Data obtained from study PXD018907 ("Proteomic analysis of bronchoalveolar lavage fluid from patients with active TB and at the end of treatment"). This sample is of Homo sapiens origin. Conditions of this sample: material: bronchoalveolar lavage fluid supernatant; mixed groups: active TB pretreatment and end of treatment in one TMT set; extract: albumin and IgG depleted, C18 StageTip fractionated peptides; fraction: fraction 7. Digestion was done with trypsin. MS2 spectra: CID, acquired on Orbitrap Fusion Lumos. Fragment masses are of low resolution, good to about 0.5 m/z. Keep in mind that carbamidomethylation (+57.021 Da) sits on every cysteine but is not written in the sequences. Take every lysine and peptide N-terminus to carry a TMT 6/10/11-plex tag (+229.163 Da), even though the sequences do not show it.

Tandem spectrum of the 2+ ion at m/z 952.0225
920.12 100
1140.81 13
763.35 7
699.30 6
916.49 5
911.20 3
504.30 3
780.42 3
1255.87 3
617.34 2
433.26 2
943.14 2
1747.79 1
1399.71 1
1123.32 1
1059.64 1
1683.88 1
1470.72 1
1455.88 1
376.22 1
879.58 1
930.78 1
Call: AM(ox)SLDGGFVYIAGK
How sure: 0.99
Chemical formula: C81[13C]8H141N17[15N]2O24S
Calculated mass: 1902.0327 Da
Intensity explained: 21%
Bonds covered: 7 of 13
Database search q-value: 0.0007
Protein: Serotransferrin (TF, P02787)
Protein positions: 407-420
Species: Homo sapiens
Neutral mass: 1902.030 Da
Termini: one end was not made by the enzyme
Order taken from the database: A1-D5, G6-F8
Interpreted peaks:
920.12 100 [n/a]
1140.81 13 [y9]
763.35 7 [b5]
699.30 6 [n/a]
916.49 5 [n/a]
911.20 3 [n/a]
504.30 3 [y3]
780.42 3 [y5]
1255.87 3 [n/a]
617.34 2 [y4]
433.26 2 [y2]
943.14 2 [n/a]
1747.79 1 [n/a]
1399.71 1 [b11]
1123.32 1 [n/a]
1059.64 1 [n/a]
1683.88 1 [n/a]
1470.72 1 [b12]
1455.88 1 [n/a]
376.22 1 [y1]
879.58 1 [y6]
930.78 1 [n/a]